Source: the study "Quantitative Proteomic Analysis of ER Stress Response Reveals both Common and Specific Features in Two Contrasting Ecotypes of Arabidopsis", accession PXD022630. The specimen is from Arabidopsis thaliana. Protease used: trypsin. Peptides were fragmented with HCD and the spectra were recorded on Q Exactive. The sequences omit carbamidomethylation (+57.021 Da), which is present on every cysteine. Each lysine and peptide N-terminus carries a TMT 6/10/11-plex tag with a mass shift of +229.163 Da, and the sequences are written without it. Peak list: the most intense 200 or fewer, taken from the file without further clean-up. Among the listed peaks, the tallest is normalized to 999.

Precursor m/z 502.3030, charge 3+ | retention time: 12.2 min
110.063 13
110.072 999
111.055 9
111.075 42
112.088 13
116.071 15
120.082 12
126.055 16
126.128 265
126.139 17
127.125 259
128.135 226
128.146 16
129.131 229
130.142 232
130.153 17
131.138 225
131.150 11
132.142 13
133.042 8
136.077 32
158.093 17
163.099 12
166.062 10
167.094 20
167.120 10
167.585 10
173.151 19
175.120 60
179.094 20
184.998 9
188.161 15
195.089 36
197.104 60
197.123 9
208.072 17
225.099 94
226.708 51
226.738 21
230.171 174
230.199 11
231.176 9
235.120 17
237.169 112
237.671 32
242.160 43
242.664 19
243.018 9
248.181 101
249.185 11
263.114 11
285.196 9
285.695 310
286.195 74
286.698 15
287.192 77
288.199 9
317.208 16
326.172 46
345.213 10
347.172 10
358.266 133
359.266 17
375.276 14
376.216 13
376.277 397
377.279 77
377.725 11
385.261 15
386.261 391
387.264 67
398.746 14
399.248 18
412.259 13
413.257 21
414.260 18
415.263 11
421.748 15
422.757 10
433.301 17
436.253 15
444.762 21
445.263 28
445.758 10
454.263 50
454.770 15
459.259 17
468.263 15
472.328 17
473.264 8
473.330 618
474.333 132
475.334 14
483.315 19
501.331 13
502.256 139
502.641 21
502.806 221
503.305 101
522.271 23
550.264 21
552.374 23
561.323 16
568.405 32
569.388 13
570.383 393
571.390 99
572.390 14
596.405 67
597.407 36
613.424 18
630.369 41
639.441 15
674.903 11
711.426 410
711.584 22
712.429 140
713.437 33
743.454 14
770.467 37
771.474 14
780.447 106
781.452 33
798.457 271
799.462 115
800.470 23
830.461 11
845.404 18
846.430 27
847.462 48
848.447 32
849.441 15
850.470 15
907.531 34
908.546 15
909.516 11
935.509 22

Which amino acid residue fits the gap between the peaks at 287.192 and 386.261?
The distance between the peaks is 99.069, which fits the residue mass of valine (V), 99.068.

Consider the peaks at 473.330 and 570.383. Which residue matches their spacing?
With a residue mass of 97.053, proline (P) matches the gap of 97.053.

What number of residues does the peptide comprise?
10 residues.

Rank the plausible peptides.
1. GVPLDSHPPK | 90%

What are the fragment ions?
110.072 -> immonium H; 111.075 -> immonium H M+1; 126.128 -> reporter ion; 127.125 -> reporter ion; 128.135 -> reporter ion; 129.131 -> reporter ion; 130.142 -> reporter ion; 131.138 -> reporter ion; 131.150 -> reporter ion; 132.142 -> reporter ion M+1; 197.104 -> int SH-CO; 225.099 -> int SH; 230.171 -> whole tag; 231.176 -> whole tag M+1; 235.120 -> int HP; 237.169 -> y(2)++; 237.671 -> y(2)++ M+1; 285.695 -> y(3)++; 286.195 -> y(3)++ M+1; 286.698 -> y(3)++ M+2; 287.192 -> b(1); 288.199 -> b(1) M+1; 326.172 -> int PLD; 358.266 -> a(2); 359.266 -> a(2) M+1; 376.277 -> y(1); 377.279 -> y(1) M+1; 386.261 -> b(2); 387.264 -> b(2) M+1; 459.259 -> b(7)-H2O++; 468.263 -> b(7)++; 473.330 -> y(2); 474.333 -> y(2) M+1; 475.334 -> y(2) M+2; 483.315 -> b(3); 550.264 -> int PLDSH; 552.374 -> y(3)-H2O; 568.405 -> a(4); 570.383 -> y(3); 571.390 -> y(3) M+1; 572.390 -> y(3) M+2; 596.405 -> b(4); 597.407 -> b(4) M+1; 711.426 -> b(5); 712.429 -> b(5) M+1; 713.437 -> b(5) M+2; 770.467 -> a(6); 771.474 -> a(6) M+1; 780.447 -> b(6)-H2O; 781.452 -> b(6)-H2O M+1; 798.457 -> b(6); 799.462 -> b(6) M+1; 800.470 -> b(6) M+2; 907.531 -> a(7); 908.546 -> a(7) M+1; 935.509 -> b(7)

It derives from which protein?
Ribonucleoside-diphosphate reductase large subunit (RNR1, Q9SJ20), residues 459 to 468 (shared; other genes: 2).